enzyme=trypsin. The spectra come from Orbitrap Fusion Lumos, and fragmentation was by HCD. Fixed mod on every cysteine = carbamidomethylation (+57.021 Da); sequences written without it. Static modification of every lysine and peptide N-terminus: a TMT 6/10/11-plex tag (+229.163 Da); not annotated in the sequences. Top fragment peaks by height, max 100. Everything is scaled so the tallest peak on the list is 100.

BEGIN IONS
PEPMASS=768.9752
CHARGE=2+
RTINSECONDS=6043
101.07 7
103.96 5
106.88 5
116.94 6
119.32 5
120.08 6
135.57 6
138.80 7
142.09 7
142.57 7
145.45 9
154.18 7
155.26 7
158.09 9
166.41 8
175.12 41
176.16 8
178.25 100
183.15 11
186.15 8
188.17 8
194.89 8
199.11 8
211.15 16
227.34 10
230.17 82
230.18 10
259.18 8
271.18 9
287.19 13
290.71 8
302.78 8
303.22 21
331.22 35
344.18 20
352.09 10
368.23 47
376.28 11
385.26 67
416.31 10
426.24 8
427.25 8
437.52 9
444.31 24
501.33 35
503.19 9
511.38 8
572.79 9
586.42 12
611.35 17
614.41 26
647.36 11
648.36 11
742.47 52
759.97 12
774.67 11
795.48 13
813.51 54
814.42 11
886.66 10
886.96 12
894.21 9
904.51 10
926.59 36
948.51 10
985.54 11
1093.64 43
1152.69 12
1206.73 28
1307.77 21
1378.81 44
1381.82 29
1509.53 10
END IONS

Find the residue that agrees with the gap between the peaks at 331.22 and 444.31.
Spacing 113.09 -> leucine or isoleucine (L/I), residue mass 113.08.

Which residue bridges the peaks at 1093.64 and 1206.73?
For a gap of 113.09, the match is leucine or isoleucine (L/I), with residue mass 113.08.

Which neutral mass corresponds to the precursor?
1535.936 Da, the result of (m/z minus 1.00728) times 2.

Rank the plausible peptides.
TIGLQALPEPLR (99%)

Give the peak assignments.
| m/z | ion |
|---|---|
| 230.17 | whole tag |
| 385.26 | y3 |
| 813.51 | b6 |
| 742.47 | b5 |
| 368.23 | y3-NH3 |
| 1093.64 | y10 |
| 175.12 | y1 |
| 926.59 | b7 |
| 331.22 | b1 |
| 501.33 | b3 |
| 1206.73 | y11 |
| 614.41 | b4 |
| 444.31 | b2 |
| 303.22 | a1 |
| 611.35 | y5 |
| 211.15 | internal-LP |
| 795.48 | y7 |
| 759.97 | precursor-H2O++ |
| 1152.69 | b9 |
| 586.42 | a4 |
| 183.15 | internal-LP-CO |
| 416.31 | a2 |
| 158.09 | y1-NH3 |
| 271.18 | y2-NH3 |
| 101.07 | imm(Q) |